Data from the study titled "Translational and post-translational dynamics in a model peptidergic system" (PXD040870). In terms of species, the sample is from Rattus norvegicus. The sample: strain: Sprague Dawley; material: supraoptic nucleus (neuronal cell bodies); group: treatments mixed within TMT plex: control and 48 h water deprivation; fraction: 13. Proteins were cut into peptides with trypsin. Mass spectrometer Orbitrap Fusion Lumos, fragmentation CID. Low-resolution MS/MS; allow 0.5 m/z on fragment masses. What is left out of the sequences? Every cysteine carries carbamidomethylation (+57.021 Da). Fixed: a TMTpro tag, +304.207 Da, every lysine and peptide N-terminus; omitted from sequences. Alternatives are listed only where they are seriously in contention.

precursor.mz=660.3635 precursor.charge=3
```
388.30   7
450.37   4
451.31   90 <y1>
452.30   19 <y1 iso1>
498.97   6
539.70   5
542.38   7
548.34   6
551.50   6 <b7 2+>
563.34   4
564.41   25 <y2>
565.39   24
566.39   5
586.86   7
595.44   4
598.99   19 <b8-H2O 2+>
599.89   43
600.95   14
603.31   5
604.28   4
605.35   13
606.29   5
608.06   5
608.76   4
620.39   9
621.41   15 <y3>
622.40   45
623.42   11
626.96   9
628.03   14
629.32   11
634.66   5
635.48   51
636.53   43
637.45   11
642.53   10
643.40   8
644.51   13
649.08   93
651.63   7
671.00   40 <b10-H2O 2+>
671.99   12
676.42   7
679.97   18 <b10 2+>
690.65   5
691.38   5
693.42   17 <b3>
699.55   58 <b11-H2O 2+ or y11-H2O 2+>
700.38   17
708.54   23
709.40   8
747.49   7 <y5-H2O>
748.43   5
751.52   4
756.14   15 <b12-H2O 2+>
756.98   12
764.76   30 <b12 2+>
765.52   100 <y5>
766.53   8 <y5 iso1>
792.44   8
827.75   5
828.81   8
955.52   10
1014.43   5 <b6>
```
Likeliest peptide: CVEGTYSLGSGIK
Reliability: 0.99
Next best: none in contention
Elemental formula: C74[13C]14H145N17[15N]4O27S; Explained intensity: 43%; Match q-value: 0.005; Observed mass: 1978.069 Da